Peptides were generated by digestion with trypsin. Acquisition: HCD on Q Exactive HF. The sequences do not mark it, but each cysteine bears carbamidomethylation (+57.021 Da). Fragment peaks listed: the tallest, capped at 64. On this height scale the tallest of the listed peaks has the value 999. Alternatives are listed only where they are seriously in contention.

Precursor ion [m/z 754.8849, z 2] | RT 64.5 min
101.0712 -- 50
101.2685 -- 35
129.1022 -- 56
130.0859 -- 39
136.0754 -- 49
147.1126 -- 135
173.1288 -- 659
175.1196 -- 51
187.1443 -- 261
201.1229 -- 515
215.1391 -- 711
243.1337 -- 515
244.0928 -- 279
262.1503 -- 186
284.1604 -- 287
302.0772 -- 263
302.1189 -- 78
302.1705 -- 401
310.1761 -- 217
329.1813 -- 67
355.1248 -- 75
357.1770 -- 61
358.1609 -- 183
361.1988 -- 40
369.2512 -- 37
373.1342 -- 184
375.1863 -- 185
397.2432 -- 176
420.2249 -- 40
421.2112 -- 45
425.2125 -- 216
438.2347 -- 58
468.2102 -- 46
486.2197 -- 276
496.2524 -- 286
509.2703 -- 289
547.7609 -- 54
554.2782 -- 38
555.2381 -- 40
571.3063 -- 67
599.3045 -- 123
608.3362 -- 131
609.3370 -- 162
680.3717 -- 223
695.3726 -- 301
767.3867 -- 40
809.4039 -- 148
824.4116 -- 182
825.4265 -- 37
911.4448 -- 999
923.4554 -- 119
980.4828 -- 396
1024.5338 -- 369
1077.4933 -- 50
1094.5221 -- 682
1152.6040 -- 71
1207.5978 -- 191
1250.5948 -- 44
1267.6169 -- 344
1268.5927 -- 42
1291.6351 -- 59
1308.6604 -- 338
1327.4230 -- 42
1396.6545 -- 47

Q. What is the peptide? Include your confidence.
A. TVTLNGNEALAYSR (almost certain, 99%)

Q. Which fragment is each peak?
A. 136.0754 = immonium Y | 173.1288 = a2 | 175.1196 = y1 | 187.1443 = int. TL-CO | 201.1229 = b2 | 215.1391 = int. TL | 244.0928 = int. NE | 262.1503 = y2 | 284.1604 = b3-H2O | 302.1705 = b3 | 329.1813 = int. TLN | 397.2432 = b4-H2O | 425.2125 = y3 | 496.2524 = y4 | 547.7609 = y10 2+ | 609.3370 = y5 | 680.3717 = y6 | 695.3726 = y13-H2O 2+ | 809.4039 = y7 | 923.4554 = y8 | 980.4828 = y9 | 1077.4933 = y10-NH3 | 1094.5221 = y10 | 1207.5978 = y11 | 1291.6351 = y12-NH3 | 1308.6604 = y12
Likely also present: IEDQLSESVAQYK, 2+, precursor 755.38. Ions: 147.1126 = y1 | 243.1337 = b2 | 310.1761 = y2 | 358.1609 = b3 | 438.2347 = y3 | 486.2197 = b4 | 509.2703 = y4 | 599.3045 = b5 | 608.3362 = y5 | 824.4116 = y7 | 911.4448 = y8 | 1024.5338 = y9 | 1267.6169 = y11 | 1396.6545 = y12